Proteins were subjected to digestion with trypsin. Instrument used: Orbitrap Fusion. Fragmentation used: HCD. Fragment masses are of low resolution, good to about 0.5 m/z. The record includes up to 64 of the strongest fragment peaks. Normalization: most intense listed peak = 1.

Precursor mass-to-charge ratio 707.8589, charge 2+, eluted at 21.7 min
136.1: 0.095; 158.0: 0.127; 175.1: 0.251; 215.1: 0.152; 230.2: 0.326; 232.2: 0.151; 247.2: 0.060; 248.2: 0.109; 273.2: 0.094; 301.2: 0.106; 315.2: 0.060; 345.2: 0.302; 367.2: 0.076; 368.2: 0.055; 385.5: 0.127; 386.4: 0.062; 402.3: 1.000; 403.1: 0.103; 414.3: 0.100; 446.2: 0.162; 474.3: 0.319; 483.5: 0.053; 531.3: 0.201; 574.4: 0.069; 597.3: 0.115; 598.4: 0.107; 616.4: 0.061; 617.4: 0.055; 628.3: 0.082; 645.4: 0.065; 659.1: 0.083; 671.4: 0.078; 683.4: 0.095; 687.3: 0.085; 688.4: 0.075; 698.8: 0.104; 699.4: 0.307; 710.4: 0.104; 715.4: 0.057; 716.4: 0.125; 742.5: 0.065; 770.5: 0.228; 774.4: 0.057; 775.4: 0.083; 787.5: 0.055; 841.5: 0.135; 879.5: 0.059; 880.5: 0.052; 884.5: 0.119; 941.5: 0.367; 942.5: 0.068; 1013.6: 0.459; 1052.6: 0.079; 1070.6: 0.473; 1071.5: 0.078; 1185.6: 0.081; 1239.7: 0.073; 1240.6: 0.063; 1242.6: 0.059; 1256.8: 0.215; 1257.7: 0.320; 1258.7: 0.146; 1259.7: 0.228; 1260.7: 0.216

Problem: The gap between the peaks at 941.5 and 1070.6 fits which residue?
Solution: The two peaks differ by 129.1; this matches glutamate (E), residue mass 129.0.

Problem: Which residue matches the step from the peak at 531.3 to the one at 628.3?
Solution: The separation is 97.0, consistent with proline (P) at residue mass 97.1.

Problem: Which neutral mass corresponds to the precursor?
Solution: Mass (neutral) 1413.703 Da, computed as (m/z − 1.00728) × 2.

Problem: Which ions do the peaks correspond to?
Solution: 402.3 y4+, 1070.6 y12+, 1013.6 b9+, 941.5 y11+, 474.3 b2+, 345.2 y3+ or b1+, 175.1 y1+, 770.5 b6+, 531.3 b3+, 446.2 a2+, 215.1 y2-NH3+, 232.2 y2+, 841.5 b7+, 716.4 y8+, 884.5 y10+, 698.8 precursor-H2O++, 403.1 y4+ isotope, 628.3 b4+, 1071.5 y12+ isotope, 671.4 a5+, 574.4 y6+, 942.5 y11+ isotope, 645.4 y7+, 742.5 a6+, 1240.6 b12+, 787.5 y9+

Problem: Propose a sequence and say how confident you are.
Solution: [TMT6plex]-DEGPAAAGDGLGR [near certain, 99%]

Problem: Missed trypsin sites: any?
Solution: No.

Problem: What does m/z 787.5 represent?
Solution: m/z 787.5 is due to y9+, that is, the last 9 residues (AAAGDGLGR), charge 1+.

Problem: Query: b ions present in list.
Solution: b2, b3, b4, b6, b7, b9 and b12.

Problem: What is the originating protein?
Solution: Solute carrier family 12 member 2 (SLC12A2, P55011), residues 58 to 70.